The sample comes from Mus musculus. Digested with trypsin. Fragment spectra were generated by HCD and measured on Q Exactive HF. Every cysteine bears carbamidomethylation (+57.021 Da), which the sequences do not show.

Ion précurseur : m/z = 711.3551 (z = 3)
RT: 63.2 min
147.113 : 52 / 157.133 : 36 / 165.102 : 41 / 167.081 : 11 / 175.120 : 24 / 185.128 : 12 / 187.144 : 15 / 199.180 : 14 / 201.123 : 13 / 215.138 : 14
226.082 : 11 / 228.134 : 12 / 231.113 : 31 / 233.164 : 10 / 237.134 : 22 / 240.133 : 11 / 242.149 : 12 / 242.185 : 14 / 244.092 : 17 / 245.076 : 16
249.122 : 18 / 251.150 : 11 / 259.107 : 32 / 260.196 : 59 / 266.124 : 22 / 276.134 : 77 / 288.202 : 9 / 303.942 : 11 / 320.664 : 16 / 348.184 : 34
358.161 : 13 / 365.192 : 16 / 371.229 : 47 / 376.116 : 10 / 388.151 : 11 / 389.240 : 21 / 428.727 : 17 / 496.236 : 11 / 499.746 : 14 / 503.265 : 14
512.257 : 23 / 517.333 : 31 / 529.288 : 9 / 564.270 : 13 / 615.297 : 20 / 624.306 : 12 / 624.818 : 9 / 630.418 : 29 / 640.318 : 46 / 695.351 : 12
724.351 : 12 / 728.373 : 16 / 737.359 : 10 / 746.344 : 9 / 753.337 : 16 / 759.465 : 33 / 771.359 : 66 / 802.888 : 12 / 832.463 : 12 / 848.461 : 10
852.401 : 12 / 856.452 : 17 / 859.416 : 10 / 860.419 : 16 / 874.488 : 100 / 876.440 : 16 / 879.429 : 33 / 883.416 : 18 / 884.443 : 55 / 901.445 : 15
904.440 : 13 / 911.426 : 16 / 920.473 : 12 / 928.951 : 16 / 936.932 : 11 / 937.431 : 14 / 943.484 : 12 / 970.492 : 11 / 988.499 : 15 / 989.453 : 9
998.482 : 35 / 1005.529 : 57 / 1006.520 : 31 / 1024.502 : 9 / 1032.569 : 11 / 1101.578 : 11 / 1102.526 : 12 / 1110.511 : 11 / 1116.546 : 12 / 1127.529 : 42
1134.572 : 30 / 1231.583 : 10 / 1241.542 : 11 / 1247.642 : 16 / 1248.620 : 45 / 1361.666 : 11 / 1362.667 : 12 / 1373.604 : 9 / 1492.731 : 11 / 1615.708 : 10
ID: FQVHQMLNEMDELKELK
Match confidence: 99%
Other possibilities: nothing close
Modifications: none
Molecular formula: C93H150N24O29S2
Intensity explained: 62%
Cleavages seen: 15 of 16
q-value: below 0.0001
Taxon: Mus musculus
Precursor neutral mass: 2131.043 Da
Order not fixed by the main ion series: F1-Q2
Ion assignments:
874.488 → y7+
276.134 → b2+
771.359 → b6+
260.196 → y2+
1005.529 → y8+
884.443 → b7+
147.113 → y1+
371.229 → y3-H2O+
640.318 → b5+
1248.620 → y10+
1127.529 → b9+
998.482 → b8+
759.465 → y6+
879.429 → y14++
259.107 → b2-NH3+
517.333 → y4+
1134.572 → y9+
630.418 → y5+
512.257 → b4+
237.134 → internal-VH
266.124 → internal-HQ
389.240 → y3+
244.092 → internal-NE
856.452 → a7+
365.192 → internal-QVH
245.076 → internal-DE
320.664 → b5++
988.499 → y8-NH3+
242.185 → y2-H2O+
499.746 → b8++
937.431 → b15++ isotope
503.265 → y8++
564.270 → b9++
358.161 → internal-DEL
228.134 → internal-QV
1116.546 → y9-H2O+
1241.542 → b10-NH3+
226.082 → internal-NE-H2O
496.236 → internal-VHQM
936.932 → b15++
970.492 → a8+
1492.731 → y12+
1110.511 → b9-NH3+
376.116 → internal-EMD
1231.583 → y10-NH3+
1615.708 → b13+
624.818 → y10++
1373.604 → b11+